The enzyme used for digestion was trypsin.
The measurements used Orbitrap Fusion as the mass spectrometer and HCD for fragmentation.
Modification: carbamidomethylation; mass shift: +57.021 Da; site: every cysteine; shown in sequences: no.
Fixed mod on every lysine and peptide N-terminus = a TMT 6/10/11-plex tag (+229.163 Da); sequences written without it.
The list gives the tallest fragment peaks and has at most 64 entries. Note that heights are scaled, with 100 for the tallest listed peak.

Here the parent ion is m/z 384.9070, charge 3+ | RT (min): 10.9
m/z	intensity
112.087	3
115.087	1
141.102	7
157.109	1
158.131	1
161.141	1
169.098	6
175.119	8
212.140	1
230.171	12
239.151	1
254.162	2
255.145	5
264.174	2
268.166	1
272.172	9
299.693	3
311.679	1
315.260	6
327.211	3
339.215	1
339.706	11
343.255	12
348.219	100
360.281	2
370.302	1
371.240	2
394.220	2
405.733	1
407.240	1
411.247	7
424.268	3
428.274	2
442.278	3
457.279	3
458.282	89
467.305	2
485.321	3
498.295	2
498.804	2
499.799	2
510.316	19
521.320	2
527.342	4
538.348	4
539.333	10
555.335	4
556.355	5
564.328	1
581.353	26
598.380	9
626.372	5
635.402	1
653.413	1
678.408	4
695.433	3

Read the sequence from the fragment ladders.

The 3+ precursor ion, m/z 384.9070, has neutral mass 1151.699 Da.

y series, read from the C-terminus, starting from water plus a proton (19.018):
y1 175.119: +156.101 = R
y2 272.172: +97.053 = P
y3 428.274: +156.102 = R
y4 527.342: +99.068 = V
y5 598.380: +71.038 = A
y6 695.433: +97.053 = P
Subtracting the last y ion from MH+: 457.27 = maybe D + L/I, or E + V, or M + P, after taking off the terminal +229.16; order not shown

With a proton (1.007) as the starting point, the b ladder from the N-terminus reads:
b1 343.255: +342.248 = L/I with the terminal +229.16
b2 458.282: +115.027 = D
b3 555.335: +97.053 = P
b4 626.372: +71.037 = A

Peptide matched to the spectrum: LDPAVRPR, computed mass 1151.698 Da. These steps cannot tell L from I.

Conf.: confident, 99%
Explained peaks: 175.119 y1 | 272.172 y2 | 428.274 y3 | 527.342 y4 | 264.174 y4++ | 598.380 y5 | 299.693 y5++ | 695.433 y6 | 348.219 y6++ | 405.733 y7++ | 343.255 b1 | 458.282 b2 | 555.335 b3 | 626.372 b4 | 157.109 y1-H2O | 254.162 y2-H2O | 255.145 y2-NH3 | 411.247 y3-NH3 | 510.316 y4-NH3 | 581.353 y5-NH3 | 678.408 y6-NH3 | 339.706 y6-NH3++ | 315.260 a1 | 141.102 int(PA-CO) | 169.098 int(PA) | 268.166 int(PAV) | 424.268 int(PAVR) | 521.320 int(PAVRP) | 112.087 R-NH3 immonium | 230.171 tag ion